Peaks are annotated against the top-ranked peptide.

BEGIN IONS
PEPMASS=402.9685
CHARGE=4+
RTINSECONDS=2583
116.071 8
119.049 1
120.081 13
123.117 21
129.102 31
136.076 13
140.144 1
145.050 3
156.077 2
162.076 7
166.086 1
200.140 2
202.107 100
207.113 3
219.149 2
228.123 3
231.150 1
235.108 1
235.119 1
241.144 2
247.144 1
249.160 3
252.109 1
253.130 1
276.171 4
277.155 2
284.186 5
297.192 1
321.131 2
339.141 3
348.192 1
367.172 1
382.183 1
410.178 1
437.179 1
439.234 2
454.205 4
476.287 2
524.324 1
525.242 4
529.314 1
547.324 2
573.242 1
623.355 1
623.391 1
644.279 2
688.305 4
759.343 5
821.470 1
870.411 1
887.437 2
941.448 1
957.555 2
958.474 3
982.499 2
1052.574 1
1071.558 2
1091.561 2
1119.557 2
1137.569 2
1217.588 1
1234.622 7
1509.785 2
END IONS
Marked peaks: 116.071 y1 +P | 253.130 y2 +H | 367.172 y3 +N | 454.205 y4 +S | 525.242 y5 +A | 688.305 y6 +Y | 759.343 y7 +A | 887.437 y8 +K | 958.474 y9 +A | 1071.558 y10 +L | 1234.622 y11 +Y | 1509.785 y13 +FK | 247.144 b2 +VF | 235.119 y2-H2O | 437.179 y4-NH3 | 870.411 y8-NH3 | 941.448 y9-NH3 | 1217.588 y11-NH3 | 219.149 a2 | 321.131 internal SNH-H2O | 339.141 internal SNH | 348.192 internal YLA | 410.178 internal ASNH | 439.234 internal FKY | 476.287 internal KYLA | 120.081 immonium F | 136.076 immonium Y
Proposed sequence: VFKYLAKAYASNHP
Confidence: very strong, 99%
Lower-ranked matches: none
Chemical formula: C77H113N19O19
Mass error: -0.7 ppm
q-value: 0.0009
Protein match: Carboxypeptidase D (CPD, O75976)
Residues: 287-300
Organism: Homo sapiens
Neutral mass: 1607.845 Da
Stretches of unproven order: none

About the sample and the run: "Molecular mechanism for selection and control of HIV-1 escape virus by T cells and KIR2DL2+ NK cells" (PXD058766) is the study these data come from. Species listed for the study: Homo sapiens and Human immunodeficiency virus 1. Sample details: strain: CD4.221-C*12:02; material: B lymphoblastoid cells; treatment: HIV-1 NL4-3 PolV472A infection; genotype: virus Pol V472A mutant; time: 3 days post infection; extract: HLA class I peptides (W6/32 immunoprecipitation); fraction: even fraction pool. The workflow contained no protease digestion step. MS used: Q Exactive HF.